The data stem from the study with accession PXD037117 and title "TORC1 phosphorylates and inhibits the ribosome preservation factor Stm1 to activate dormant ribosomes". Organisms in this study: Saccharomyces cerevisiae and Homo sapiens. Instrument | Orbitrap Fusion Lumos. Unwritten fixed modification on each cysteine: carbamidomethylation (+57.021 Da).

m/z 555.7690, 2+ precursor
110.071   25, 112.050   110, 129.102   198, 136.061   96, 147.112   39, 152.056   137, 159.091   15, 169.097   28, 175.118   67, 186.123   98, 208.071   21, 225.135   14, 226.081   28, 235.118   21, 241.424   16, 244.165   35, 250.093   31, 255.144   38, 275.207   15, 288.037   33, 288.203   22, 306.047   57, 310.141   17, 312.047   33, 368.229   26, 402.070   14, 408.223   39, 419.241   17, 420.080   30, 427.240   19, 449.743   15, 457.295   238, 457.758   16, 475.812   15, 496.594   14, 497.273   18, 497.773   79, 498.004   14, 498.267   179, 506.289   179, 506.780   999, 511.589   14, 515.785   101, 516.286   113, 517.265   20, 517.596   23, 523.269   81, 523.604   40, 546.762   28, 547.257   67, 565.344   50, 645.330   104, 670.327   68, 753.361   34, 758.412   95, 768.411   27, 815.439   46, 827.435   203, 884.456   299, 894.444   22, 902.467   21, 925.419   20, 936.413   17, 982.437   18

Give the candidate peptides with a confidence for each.
KGS(ph)LENNIR
Confidence: 0.99
Alternatives: none

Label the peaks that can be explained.
175.118 y1
288.203 y2
516.286 y4
645.330 y5
758.412 y6
925.419 y7
982.437 y8
186.123 b2
936.413 b8
827.435 y7-H3PO4
884.456 y8-H3PO4
169.097 b2-NH3
255.144 b3-H3PO4
368.229 b4-H3PO4
497.273 b5-H3PO4
506.780 prec-H3PO4 2+
546.762 prec-H2O 2+
547.257 prec-NH3 2+

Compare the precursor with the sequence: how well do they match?
Calc. m/z 555.7688, error +0.4 ppm.

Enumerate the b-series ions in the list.
b2 and b8.

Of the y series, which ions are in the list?
y1, y2, y4, y5, y6, y7 and y8.